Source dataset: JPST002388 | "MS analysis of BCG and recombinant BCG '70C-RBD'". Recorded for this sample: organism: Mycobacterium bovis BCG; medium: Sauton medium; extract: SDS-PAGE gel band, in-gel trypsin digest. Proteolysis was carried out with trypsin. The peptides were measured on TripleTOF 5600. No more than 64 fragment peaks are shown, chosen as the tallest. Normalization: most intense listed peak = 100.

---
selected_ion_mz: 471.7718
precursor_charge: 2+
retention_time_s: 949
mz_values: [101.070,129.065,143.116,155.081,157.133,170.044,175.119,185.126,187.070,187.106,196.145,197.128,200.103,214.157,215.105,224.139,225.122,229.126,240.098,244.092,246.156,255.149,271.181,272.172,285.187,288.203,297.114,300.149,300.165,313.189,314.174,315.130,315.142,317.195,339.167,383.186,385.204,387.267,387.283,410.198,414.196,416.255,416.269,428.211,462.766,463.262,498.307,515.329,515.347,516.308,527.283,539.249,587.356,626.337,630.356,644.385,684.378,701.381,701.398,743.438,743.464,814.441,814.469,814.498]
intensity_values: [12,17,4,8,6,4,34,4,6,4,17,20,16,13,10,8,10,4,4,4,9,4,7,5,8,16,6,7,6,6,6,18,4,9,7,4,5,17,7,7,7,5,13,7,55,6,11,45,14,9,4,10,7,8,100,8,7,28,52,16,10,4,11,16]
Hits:
1. GAAIDVVAAR	confident, 99%
Mods: none
Chemical formula: C40H71N13O13
Calculated mass: 941.5294 Da
Explained intensity: 53%
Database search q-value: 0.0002
Assignments: 630.36 is y6; 462.77 is precursor-H2O++; 515.33 is y5; 175.12 is y1; 129.07 is b2; 743.44 is y7; 200.10 is b3; 101.07 is a2; 814.47 is y8; 498.31 is y5-NH3; 215.11 is internal DV; 317.20 is y3; 246.16 is y2; 626.34 is b7; 285.19 is a4; 410.20 is b5-H2O; 428.21 is b5; 313.19 is b4; 157.13 is internal AI-CO; 300.17 is y3-NH3; 314.17 is internal DVV; 463.26 is precursor-NH3++; 416.26 is y4; 385.20 is internal DVVA; 185.13 is internal AI; 229.13 is y2-NH3; 527.28 is b6; 187.11 is internal DV-CO
Another precursor seems to contribute: QINAEVLR (2+, m/z 471.77): 288.20 is y2; 387.27 is y3; 516.31 is y4; 587.36 is y5; 701.40 is y6